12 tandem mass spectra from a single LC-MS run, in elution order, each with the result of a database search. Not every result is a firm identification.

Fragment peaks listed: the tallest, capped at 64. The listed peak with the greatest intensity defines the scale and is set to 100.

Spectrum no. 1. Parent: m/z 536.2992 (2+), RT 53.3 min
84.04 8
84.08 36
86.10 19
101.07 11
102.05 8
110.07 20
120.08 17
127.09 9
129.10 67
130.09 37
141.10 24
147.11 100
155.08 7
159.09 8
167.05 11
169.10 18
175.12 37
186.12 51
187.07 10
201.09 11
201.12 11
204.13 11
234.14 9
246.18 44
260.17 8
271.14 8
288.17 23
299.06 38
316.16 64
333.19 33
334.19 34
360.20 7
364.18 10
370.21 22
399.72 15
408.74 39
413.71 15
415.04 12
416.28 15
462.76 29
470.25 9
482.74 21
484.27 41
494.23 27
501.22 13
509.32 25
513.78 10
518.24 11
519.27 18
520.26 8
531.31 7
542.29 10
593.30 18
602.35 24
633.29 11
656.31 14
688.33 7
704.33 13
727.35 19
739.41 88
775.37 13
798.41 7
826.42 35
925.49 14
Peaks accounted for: y1 147.11, y2 246.18, y4 416.28, y5 531.31, y6 602.35, y7 739.41, y7++ 370.21, y8++ 462.76, b2 333.19, b3 470.25, b5 656.31, b6 727.35, b6++ 364.18, b7 826.42, b7++ 413.71, b8 925.49, y1-H2O 129.10, y1-NH3 130.09, b2-NH3 316.16, internal AD 187.07, immonium K-NH3 84.08, immonium H 110.07, immonium F 120.08
Sequences that fit:
1) FK[+57.0215]HADAVVK (prob. 70%)
2) something unlisted (prob. 30%)

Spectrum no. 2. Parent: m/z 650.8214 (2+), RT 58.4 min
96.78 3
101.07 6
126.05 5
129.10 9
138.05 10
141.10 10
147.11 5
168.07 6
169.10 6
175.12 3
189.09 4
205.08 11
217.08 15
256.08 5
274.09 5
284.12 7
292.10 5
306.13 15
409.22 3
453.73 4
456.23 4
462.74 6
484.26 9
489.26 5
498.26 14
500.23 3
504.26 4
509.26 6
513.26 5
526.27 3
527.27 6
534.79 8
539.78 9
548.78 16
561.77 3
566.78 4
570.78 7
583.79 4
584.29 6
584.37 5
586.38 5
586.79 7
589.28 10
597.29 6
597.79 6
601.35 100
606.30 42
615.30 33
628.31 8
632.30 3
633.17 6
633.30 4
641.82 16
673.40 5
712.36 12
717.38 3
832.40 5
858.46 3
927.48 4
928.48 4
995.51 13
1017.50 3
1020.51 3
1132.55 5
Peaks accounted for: y2 205.08, y3 306.13, y6 589.28, y7 717.38, y8 832.40, y9++ 509.26, y10 1132.55, y10++ 566.78, y11++ 615.30, b2 169.10, b3 284.12, b6 712.36, b9 995.51, b9++ 498.26, b10++ 548.78, b11++ 606.30, b9-H2O++ 489.26, b10-H2O++ 539.78, b11-H2O++ 597.29, b11-NH3++ 597.79, a2 141.10, precursor-H2O++ 641.82, internal TD-CO 189.09, internal TD 217.08, internal PSVTD 500.23
Sequences that fit:
1) APDK[+57.0215]DKPSVTDA (prob. 75%)
2) something unlisted (prob. 25%)

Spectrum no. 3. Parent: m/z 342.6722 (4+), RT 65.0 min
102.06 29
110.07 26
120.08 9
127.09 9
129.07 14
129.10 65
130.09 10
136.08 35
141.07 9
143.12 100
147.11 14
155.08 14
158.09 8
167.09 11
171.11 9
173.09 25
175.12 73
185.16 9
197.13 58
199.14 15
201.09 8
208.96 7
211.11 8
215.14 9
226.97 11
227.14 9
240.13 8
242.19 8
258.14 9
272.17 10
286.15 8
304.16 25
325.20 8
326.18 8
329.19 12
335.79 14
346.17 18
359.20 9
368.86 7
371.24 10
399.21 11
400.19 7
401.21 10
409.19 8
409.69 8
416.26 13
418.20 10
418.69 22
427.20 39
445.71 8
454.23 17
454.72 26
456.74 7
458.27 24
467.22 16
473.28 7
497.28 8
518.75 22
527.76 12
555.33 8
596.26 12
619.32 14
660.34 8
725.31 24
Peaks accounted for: y1 147.11, y4 497.28, y5 660.34, y6++ 399.21, y8++ 527.76, y1-H2O 129.10, y1-NH3 130.09, y7-NH3++ 454.72, y8-H2O++ 518.75, a1 102.06, a2 215.14, immonium H 110.07, immonium Y 136.08
Sequences that fit:
1) ELAEQHYGVH[+57.0215]K (prob. 70%)
2) something unlisted (prob. 30%)

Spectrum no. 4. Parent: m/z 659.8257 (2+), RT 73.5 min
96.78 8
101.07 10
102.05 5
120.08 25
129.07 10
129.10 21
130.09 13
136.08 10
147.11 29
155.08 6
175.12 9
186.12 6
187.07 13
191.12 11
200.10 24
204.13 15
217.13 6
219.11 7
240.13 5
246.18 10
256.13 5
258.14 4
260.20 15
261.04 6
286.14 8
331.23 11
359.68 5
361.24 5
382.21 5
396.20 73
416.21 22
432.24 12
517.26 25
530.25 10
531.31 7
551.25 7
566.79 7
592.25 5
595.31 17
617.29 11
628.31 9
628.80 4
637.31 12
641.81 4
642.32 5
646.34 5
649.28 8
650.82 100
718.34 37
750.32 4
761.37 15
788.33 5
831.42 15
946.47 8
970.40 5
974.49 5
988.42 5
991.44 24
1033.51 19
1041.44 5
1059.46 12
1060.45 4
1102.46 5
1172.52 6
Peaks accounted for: y1 147.11, y2 260.20, y3 331.23, y5 531.31, y6 646.34, y7 761.37, y8 946.47, y9 1033.51, y9++ 517.26, y10++ 566.79, y11++ 595.31, b2 187.07, b3 286.14, b7 788.33, b9 988.42, b10 1059.46, y1-H2O 129.10, y1-NH3 130.09, b10-H2O 1041.44, a1 102.05, a3 258.14, precursor-H2O++ 650.82
Sequences that fit:
1) EGVSK[+57.0215]DDAEALK (prob. 75%)
2) something unlisted (prob. 25%)

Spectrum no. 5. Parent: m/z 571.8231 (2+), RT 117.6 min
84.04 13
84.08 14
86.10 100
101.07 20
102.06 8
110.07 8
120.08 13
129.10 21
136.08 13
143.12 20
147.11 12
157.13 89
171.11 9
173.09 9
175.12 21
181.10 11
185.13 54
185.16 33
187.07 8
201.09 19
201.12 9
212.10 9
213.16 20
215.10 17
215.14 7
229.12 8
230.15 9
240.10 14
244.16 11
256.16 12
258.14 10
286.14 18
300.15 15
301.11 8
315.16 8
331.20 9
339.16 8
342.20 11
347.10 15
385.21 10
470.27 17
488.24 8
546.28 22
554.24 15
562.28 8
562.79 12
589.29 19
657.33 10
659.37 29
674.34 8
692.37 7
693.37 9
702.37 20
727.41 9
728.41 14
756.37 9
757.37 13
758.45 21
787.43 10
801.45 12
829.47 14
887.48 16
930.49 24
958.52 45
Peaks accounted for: y1 147.11, y2 244.16, y3 331.20, y5 546.28, y6 659.37, y8 887.48, y9 958.52, b2 185.13, b3 256.16, b4 385.21, y1-H2O 129.10, a2 157.13, internal AEV 300.15, internal EVL 342.20, immonium E-H2O 84.04, immonium K-NH3 84.08, immonium L/I 86.10, immonium Q 101.07, immonium E 102.06
Sequences that fit:
1) AIAEVLSQSPK (prob. 99%)
Chemical formula: C50H87N13O17; Calculated monoisotopic mass: 1141.6343 Da; Backbone bonds with an ion: 8 of 10; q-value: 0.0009

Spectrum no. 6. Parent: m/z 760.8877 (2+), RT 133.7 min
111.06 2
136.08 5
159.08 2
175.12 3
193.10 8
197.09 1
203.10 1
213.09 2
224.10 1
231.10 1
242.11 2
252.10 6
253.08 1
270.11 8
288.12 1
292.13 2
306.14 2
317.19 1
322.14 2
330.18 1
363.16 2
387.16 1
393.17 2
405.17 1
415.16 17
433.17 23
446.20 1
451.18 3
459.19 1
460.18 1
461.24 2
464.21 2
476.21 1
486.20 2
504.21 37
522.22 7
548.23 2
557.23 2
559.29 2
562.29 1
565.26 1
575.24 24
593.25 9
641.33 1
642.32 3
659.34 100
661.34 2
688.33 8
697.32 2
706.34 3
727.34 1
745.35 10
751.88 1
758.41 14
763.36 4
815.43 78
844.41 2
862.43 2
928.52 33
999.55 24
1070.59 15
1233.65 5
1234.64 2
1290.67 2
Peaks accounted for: y1 175.12, y3 317.19, y5 461.24, y6 562.29, y7 659.34, y7++ 330.18, y8 758.41, y9 815.43, y10 928.52, y11 999.55, y12 1070.59, y13 1233.65, b2 288.12, b3 451.18, b4 522.22, b5 593.25, b6 706.34, b7 763.36, b8 862.43, y7-H2O 641.33, y7-NH3 642.32, b2-H2O 270.11, b3-H2O 433.17, b4-H2O 504.21, b5-H2O 575.24, b6-H2O 688.33, b7-H2O 745.35, b8-H2O 844.41, a1 159.08, a5 565.26, precursor-H2O++ 751.88, internal YAA 306.14, immonium Y 136.08
Sequences that fit:
1) E[+57.0215]TYAALGVPTGSAAR (prob. 50%)
2) [+57.0215]-ETYAALGVPTGSAAR (prob. 15%)
3) something unlisted (prob. 35%)

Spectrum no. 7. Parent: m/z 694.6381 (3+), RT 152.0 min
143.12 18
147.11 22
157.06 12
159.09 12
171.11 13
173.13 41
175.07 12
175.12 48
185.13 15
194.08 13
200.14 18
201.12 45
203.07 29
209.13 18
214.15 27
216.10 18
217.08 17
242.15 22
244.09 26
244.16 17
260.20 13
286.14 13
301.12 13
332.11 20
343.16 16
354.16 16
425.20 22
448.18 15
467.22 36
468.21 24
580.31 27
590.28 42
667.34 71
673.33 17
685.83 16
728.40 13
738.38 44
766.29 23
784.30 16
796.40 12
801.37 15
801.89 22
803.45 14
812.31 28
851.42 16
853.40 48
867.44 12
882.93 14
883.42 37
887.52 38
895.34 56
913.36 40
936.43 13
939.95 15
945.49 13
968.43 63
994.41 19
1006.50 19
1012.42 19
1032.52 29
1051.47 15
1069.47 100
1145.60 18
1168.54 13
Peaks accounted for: y1 175.12, y3 467.22, y4 580.31, y5 667.34, y6 738.38, y7 853.40, y8 968.43, y9 1069.47, y10 1168.54, b7 812.31, b8 913.36, b9 1012.42, y9-H2O 1051.47, b8-H2O 895.34, b8-H2O++ 448.18, b9-H2O 994.41, internal TV-CO 173.13, internal TV 201.12, internal TD 217.08, internal TDD 332.11, immonium W 159.09
Sequences that fit:
1) EAHAC[+57.0215]GWTVTDDASLYER at M+1 (prob. 99%)
Chemical formula: C88H129N25O32S; Calculated monoisotopic mass: 2079.8956 Da; Backbone bonds with an ion: 10 of 17; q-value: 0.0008

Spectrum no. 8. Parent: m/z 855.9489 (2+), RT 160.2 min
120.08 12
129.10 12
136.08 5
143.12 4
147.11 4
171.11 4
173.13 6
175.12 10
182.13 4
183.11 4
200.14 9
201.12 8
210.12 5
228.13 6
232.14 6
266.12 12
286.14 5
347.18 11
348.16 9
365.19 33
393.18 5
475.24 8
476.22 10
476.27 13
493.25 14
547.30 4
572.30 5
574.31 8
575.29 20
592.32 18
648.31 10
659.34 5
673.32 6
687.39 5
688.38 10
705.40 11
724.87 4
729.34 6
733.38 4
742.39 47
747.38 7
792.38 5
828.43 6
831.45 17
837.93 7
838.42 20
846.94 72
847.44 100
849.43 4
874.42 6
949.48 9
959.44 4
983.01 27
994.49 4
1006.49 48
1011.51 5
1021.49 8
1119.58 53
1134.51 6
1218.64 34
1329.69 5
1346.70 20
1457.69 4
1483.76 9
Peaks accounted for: no assignments
Sequences that fit: unidentified

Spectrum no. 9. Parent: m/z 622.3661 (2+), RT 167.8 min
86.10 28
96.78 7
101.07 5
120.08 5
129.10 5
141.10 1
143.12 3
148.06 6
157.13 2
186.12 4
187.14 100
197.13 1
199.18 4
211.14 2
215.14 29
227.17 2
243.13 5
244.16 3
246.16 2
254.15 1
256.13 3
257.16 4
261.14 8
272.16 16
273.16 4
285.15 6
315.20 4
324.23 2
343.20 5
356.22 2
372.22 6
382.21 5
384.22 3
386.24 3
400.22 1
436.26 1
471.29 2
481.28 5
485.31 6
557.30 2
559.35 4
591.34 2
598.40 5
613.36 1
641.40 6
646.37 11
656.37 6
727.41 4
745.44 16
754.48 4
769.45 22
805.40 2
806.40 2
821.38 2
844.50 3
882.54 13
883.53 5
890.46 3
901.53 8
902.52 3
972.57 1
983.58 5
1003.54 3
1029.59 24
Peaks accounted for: y1 148.06, y2 261.14, y4 559.35, y5 646.37, y6 745.44, y8 901.53, y9 972.57, y10 1029.59, b2 215.14, b3 272.16, b4 343.20, b5 400.22, b10 983.58, y2-H2O 243.13, y8-H2O 883.53, b2-H2O 197.13, b3-H2O 254.15, b5-H2O 382.21, b6-H2O 481.28, a2 187.14, a3 244.16, a4 315.20, a5 372.22, precursor-H2O++ 613.36, internal II-CO 199.18, internal II 227.17, internal GAGV 285.15, internal SK[+57.0215]I 386.24, internal VSK[+57.0215]I 485.31, immonium L/I 86.10
Sequences that fit:
1) TIGAGVVSK[+57.0215]IIE (prob. 75%)
2) something unlisted (prob. 25%)

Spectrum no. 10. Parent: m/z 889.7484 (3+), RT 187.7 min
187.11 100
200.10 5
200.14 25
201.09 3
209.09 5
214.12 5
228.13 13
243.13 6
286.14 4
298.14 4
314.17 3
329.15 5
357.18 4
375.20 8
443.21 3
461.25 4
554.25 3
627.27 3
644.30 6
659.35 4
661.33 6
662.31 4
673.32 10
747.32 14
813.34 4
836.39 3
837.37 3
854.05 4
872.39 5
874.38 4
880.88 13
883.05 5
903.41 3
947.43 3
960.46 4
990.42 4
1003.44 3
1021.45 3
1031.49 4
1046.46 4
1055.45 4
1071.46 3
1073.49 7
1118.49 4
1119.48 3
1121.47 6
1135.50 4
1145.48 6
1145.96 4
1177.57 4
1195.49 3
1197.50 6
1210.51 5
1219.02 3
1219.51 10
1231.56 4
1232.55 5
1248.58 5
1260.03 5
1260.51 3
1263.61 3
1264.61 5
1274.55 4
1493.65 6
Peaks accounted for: y2 187.11, b2 214.12, b6 661.33, b10 1021.45, b12 1135.50, b13 1248.58, y3-H2O 298.14, b6-NH3 644.30, b10-H2O 1003.44, b13-NH3 1231.56, internal GGI 228.13, internal AEL 314.17, internal QAE 329.15, internal EGGI 357.18, internal AELE 443.21
Sequences that fit:
1) VNYNGISGSEGGINTNNFAQAELEPA at M+1 (prob. 35%)
2) VNYNGISGSEGGINTNN[+0.9840]FAQAELEPA (prob. 10%)
3) VNYNGISGSEGGINTN[+0.9840]NFAQAELEPA (prob. 10%)
4) VNYNGISGSEGGIN[+0.9840]TNNFAQAELEPA (prob. 5%)
5) something unlisted (prob. 40%)

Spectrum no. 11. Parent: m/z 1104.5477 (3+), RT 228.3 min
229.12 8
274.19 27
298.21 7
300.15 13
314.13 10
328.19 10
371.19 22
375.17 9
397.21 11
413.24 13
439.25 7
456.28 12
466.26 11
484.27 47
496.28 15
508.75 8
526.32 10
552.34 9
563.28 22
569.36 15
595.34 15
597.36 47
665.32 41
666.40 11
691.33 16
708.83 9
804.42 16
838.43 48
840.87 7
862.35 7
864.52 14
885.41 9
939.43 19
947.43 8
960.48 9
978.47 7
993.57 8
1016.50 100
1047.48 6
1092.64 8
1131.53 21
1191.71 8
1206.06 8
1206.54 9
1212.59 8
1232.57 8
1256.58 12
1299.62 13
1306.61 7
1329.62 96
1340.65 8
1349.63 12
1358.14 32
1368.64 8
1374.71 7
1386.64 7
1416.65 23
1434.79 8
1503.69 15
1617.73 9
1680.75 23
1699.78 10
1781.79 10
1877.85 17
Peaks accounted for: no assignments
Sequences that fit: unknown

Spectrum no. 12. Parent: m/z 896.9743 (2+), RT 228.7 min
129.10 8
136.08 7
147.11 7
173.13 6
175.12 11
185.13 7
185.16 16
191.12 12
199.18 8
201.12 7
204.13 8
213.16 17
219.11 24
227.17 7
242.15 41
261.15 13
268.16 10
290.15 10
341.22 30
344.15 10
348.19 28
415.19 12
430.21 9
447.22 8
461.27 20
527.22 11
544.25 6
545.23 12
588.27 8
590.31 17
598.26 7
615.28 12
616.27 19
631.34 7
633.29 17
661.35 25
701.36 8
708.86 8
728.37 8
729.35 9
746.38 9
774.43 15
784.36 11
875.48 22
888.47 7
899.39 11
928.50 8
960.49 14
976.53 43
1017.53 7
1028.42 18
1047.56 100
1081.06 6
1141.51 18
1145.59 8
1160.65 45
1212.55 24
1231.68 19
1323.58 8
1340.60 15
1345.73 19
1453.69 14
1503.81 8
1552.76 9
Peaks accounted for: no assignments
Sequences that fit: unidentified

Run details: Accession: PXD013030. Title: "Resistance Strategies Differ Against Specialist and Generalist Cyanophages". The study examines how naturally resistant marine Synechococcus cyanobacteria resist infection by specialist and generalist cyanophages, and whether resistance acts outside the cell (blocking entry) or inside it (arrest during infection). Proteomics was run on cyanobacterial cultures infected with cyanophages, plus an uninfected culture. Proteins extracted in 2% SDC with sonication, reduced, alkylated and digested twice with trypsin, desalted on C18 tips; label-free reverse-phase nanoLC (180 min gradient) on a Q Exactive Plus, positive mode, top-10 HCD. Sample details: organism: Synechococcus; treatment: cyanophage infection. Protease used: trypsin. The spectra were recorded with HCD fragmentation.